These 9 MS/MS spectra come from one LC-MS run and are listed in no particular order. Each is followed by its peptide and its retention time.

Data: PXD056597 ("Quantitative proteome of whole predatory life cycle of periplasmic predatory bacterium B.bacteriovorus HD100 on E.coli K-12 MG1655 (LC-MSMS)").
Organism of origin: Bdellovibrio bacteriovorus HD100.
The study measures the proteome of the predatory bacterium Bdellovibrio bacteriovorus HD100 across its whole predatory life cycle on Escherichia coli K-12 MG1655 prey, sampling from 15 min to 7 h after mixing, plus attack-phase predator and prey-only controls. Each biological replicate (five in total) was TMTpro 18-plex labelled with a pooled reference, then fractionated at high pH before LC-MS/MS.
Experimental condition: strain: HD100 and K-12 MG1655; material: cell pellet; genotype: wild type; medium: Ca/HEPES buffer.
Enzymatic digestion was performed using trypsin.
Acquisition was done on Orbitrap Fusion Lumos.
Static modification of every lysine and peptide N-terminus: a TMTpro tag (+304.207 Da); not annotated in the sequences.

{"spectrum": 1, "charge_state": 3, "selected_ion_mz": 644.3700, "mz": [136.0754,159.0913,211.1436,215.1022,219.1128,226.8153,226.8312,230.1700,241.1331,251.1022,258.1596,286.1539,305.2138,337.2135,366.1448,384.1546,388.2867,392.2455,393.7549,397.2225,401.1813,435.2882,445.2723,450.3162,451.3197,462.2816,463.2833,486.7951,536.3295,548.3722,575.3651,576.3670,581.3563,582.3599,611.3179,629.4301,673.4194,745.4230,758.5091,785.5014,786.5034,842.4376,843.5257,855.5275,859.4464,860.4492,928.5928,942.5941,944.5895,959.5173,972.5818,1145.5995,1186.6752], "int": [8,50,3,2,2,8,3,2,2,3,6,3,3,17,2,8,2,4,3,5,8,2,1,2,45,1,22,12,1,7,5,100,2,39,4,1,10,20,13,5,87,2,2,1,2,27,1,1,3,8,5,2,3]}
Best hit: SALPIWVDYMK, 99%
Marked peaks: {"immonium Y": 136.0754, "immonium W": 159.0913, "int. LP": 211.1436, "int. VD": 215.1022, "int. WV-CO": 258.1596, "int. WV": 286.1539, "intact tag": 305.2138, "b1": 392.2455, "int. PIW": 397.2225, "int. WVD": 401.1813, "a2": 435.2882, "b2-H2O": 445.2723, "y1": 451.3197, "b2": 463.2833, "a3": 548.3722, "b3": 576.3670, "y2": 582.3599, "int. PIWVD": 611.3179, "b4": 673.4194, "y3": 745.4230, "a5": 758.5091, "b5": 786.5034, "y4-H2O": 842.4376, "y4": 860.4492, "a6": 944.5895, "y5": 959.5173, "b6": 972.5818, "y6": 1145.5995, "b8": 1186.6752}
RT (min): 88.8

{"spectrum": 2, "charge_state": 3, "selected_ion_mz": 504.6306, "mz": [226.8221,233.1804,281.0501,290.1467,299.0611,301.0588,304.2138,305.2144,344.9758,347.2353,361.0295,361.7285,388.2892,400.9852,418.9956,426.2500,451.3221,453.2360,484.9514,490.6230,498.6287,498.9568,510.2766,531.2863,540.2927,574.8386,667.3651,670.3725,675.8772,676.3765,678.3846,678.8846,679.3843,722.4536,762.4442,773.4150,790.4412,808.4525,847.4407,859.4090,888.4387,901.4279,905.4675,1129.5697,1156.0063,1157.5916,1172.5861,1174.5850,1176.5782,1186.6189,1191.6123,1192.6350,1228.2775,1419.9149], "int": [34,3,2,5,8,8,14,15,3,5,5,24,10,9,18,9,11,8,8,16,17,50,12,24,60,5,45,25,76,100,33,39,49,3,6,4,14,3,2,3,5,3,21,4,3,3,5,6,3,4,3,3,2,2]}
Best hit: RAEEDRK, 90%
Marked peaks: {"y2++": 304.2138, "intact tag": 305.2144, "y3++": 361.7285, "y4++": 426.2500, "y1": 451.3221, "b5++": 453.2360, "parent-H2O+++": 498.6287, "parent-NH3+++": 498.9568, "b6++": 531.2863, "y3": 722.4536, "a4": 762.4442, "b4-NH3": 773.4150, "b4": 790.4412, "b5-NH3": 888.4387, "b5": 905.4675}
RT (min): 23.2

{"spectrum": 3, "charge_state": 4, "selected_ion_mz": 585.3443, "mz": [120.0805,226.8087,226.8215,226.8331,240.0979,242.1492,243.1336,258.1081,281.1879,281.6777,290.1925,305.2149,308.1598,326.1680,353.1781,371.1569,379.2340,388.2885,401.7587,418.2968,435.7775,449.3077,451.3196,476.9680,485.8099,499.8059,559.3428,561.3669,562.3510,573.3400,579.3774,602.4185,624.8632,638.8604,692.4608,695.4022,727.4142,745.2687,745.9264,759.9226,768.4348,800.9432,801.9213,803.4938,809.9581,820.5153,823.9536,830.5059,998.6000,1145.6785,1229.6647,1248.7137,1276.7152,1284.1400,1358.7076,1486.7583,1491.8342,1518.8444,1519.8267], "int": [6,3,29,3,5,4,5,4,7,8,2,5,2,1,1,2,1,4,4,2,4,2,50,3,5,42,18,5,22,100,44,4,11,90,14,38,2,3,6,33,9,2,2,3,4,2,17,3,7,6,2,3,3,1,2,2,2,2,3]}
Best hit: RPQALQFMLEQIQK, 99%
Marked peaks: {"immonium F": 120.0805, "int. EQ-H2O": 240.0979, "int. LQ": 242.1492, "int. LE": 243.1336, "int. EQ": 258.1081, "y2-NH3++": 281.6777, "y2++": 290.1925, "intact tag": 305.2149, "b4++": 379.2340, "b5++": 435.7775, "y1": 451.3196, "b6++": 499.8059, "y2-H2O": 561.3669, "y2-NH3": 562.3510, "b7++": 573.3400, "y2": 579.3774, "b8++": 638.8604, "y3": 692.4608, "b9++": 695.4022, "b10++": 759.9226, "y4-NH3": 803.4938, "y4": 820.5153, "b11++": 823.9536, "b6": 998.6000, "b7": 1145.6785, "a8": 1248.7137, "b8": 1276.7152, "b10": 1518.8444}
RT (min): 83.7

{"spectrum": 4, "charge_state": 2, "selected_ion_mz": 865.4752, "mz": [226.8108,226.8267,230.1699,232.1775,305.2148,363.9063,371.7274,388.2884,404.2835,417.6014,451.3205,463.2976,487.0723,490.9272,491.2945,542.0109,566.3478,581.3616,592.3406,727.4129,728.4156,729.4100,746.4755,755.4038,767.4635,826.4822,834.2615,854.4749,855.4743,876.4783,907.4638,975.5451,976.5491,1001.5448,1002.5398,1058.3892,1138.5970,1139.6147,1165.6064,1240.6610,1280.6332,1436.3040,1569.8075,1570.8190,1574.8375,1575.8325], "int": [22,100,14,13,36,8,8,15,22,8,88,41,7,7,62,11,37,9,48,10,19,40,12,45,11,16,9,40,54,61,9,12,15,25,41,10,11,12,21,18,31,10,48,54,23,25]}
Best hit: WTYVFYDK, 99%
Marked peaks: {"intact tag": 305.2148, "y1": 451.3205, "a1": 463.2976, "b1": 491.2945, "y2": 566.3478, "b2": 592.3406, "a3": 727.4129, "y3": 729.4100, "b3": 755.4038, "a4": 826.4822, "b4": 854.4749, "y4": 876.4783, "y5": 975.5451, "b5": 1001.5448}
RT (min): 84.1

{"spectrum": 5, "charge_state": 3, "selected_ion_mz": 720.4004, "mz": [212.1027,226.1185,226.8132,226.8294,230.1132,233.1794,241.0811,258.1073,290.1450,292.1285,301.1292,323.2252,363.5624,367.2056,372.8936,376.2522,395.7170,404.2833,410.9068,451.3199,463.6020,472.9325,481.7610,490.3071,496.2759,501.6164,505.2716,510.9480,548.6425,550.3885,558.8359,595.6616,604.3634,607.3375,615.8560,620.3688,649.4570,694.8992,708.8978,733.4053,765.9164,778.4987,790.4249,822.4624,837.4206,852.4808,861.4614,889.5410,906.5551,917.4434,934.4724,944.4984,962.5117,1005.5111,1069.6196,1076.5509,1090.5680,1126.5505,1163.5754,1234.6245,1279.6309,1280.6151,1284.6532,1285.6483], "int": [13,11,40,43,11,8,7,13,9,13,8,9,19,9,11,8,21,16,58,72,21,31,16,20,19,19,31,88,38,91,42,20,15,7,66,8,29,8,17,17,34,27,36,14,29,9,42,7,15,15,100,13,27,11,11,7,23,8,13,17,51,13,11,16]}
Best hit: VAEEGATQYQEVVK, 99%
Marked peaks: {"int. GAT-H2O": 212.1027, "int. GAT": 230.1132, "int. EGA": 258.1073, "b1": 404.2833, "y1": 451.3199, "y2": 550.3885, "b3": 604.3634, "y3": 649.4570, "b4": 733.4053, "y4": 778.4987, "b5": 790.4249, "b6": 861.4614, "y5": 906.5551, "b7-H2O": 944.4984, "b7": 962.5117, "y6": 1069.6196, "b8": 1090.5680}
RT (min): 59.0

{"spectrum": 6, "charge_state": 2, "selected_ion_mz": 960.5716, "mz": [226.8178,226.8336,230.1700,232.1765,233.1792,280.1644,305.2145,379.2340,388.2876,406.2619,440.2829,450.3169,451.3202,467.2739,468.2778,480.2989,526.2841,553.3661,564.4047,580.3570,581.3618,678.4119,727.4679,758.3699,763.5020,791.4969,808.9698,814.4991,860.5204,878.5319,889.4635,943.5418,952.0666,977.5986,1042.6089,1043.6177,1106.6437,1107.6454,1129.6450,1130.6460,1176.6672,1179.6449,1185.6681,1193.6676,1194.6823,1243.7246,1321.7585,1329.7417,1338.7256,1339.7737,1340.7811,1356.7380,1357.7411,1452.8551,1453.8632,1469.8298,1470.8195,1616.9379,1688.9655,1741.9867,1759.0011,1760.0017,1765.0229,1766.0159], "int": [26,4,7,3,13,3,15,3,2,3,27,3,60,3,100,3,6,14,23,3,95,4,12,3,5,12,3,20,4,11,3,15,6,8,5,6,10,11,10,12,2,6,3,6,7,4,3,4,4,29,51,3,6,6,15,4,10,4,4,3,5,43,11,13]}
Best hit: YLPLSVESYIK, 99%
Marked peaks: {"intact tag": 305.2145, "a1": 440.2829, "y1": 451.3202, "b1": 468.2778, "int. PLSVE": 526.2841, "a2": 553.3661, "y2": 564.4047, "b2": 581.3618, "b3": 678.4119, "y3": 727.4679, "a4": 763.5020, "b4": 791.4969, "y4": 814.4991, "b5-H2O": 860.5204, "b5": 878.5319, "y5": 943.5418, "b6": 977.5986, "y6": 1042.6089, "y6 M+1": 1043.6177, "b7": 1106.6437, "b7 M+1": 1107.6454, "y7": 1129.6450, "y7 M+1": 1130.6460, "b8": 1193.6676, "y9-H2O": 1321.7585, "b9-H2O": 1338.7256, "y9": 1339.7737, "b9": 1356.7380, "y10": 1452.8551, "b10": 1469.8298}
RT (min): 86.6

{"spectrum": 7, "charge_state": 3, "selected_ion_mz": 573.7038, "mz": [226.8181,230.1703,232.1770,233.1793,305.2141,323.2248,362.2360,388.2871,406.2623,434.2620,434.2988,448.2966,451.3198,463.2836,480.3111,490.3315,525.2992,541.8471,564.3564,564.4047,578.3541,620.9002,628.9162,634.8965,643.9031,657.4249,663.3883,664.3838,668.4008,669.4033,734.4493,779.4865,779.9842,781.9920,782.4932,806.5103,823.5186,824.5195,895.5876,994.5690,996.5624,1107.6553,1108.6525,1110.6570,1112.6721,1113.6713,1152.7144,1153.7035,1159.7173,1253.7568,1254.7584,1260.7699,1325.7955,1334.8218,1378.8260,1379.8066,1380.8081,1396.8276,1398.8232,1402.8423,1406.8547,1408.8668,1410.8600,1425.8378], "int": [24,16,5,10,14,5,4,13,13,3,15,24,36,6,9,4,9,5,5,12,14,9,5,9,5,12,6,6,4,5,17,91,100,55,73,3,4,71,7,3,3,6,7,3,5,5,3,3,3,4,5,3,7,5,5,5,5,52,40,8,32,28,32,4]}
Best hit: TGKPYIK, 98%
Marked peaks: {"intact tag": 305.2141, "b1": 406.2623, "b3++": 448.2966, "y1": 451.3198, "b2": 463.2836, "y2": 564.4047, "b5++": 578.3541, "y5++": 628.9162, "b6++": 634.8965, "y6++": 657.4249, "y4-H2O": 806.5103, "y4": 824.5195, "b3": 895.5876}
RT (min): 51.8

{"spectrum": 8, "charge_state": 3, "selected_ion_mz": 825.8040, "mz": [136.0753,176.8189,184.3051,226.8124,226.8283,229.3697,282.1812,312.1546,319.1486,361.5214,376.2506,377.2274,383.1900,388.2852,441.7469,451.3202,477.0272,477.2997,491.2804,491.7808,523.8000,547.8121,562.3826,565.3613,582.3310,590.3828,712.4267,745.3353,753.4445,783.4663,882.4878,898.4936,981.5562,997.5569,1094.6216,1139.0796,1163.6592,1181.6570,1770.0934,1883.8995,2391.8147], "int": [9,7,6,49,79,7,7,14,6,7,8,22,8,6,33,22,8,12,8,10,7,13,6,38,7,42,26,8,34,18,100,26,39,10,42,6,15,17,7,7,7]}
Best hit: ATLYEVISLSPVDAFNK, 99%
Marked peaks: {"immonium Y": 136.0753, "int. PVD": 312.1546, "b1": 376.2506, "int. PVDA": 383.1900, "y1": 451.3202, "b2": 477.2997, "y7++": 547.8121, "a3": 562.3826, "y2": 565.3613, "b3": 590.3828, "y3": 712.4267, "b4": 753.4445, "y4": 783.4663, "b5": 882.4878, "y5": 898.4936, "b6": 981.5562, "y6": 997.5569, "b8-H2O": 1163.6592}
RT (min): 91.4

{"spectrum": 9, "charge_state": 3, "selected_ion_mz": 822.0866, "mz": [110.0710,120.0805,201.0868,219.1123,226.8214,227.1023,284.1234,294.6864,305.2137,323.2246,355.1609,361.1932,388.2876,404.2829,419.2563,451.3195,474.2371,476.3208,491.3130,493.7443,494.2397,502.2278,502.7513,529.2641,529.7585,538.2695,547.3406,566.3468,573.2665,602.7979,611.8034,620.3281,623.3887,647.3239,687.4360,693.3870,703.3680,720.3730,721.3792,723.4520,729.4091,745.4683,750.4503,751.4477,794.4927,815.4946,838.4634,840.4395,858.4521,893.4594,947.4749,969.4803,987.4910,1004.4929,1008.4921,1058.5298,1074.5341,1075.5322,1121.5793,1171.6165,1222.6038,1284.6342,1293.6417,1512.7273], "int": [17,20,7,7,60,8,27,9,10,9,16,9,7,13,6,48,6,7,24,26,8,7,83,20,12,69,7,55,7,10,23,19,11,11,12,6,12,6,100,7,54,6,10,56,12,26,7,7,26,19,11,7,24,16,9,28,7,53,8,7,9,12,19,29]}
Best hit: NSNTPEGAFAIAEEYDK, 99%
Marked peaks: {"immonium F": 120.0805, "int. AE": 201.0868, "int. AF": 219.1123, "int. PE": 227.1023, "int. PEG": 284.1234, "intact tag": 305.2137, "int. PEGA": 355.1609, "b1": 419.2563, "y1": 451.3195, "int. PEGAF": 502.2278, "y2": 566.3468, "int. PEGAFA": 573.2665, "b3": 620.3281, "a4": 693.3870, "b4-H2O": 703.3680, "b4": 721.3792, "y3": 729.4091, "y4-H2O": 840.4395, "y4": 858.4521, "b6": 947.4749, "y5-H2O": 969.4803, "y5": 987.4910, "b7": 1004.4929, "y6": 1058.5298, "b8": 1075.5322, "y7": 1171.6165, "b9": 1222.6038, "b10": 1293.6417}
RT (min): 74.4